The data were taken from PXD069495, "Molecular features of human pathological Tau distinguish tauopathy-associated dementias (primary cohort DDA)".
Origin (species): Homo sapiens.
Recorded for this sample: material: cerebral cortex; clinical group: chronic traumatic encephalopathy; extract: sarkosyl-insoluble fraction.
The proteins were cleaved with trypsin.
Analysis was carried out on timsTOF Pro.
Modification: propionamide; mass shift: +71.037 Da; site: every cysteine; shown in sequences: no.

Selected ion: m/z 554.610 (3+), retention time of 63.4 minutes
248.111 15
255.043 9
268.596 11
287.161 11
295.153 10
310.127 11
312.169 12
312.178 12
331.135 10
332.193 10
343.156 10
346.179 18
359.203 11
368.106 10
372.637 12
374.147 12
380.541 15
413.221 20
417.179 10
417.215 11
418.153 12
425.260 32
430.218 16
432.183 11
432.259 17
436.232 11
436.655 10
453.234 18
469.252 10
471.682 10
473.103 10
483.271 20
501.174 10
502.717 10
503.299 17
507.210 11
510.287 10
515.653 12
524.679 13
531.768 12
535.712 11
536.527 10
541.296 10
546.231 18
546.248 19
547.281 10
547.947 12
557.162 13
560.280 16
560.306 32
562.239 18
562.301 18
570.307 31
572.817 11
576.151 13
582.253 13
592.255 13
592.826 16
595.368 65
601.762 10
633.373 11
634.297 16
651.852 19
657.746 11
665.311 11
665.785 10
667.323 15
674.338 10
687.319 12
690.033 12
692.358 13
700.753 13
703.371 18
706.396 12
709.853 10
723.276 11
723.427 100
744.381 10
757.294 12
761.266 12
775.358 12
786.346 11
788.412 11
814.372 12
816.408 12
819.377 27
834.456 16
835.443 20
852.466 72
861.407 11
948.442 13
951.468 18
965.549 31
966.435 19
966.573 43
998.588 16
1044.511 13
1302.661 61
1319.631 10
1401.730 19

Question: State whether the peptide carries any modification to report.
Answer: No modification to report.

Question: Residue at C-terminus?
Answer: The residue is arginine (R).

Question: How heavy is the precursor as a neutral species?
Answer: Computed: 1660.808 Da. Method: (m/z − 1.00728) × 3.

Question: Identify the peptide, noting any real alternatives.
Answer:
1. EMVYCLEQGLIHR, probability 0.99

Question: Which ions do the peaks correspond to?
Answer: 723.427 -> y6, 852.466 -> y7, 595.368 -> y5, 1302.661 -> y10, 425.260 -> y3, 570.307 -> y9^2, 965.549 -> y8, 483.271 -> y8^2, 835.443 -> y7-NH3, 1401.730 -> y11, 834.456 -> y7-H2O, 692.358 -> y11-H2O^2, 312.178 -> y2, 706.396 -> y6-NH3, 295.153 -> y2-NH3, 417.179 -> int CLE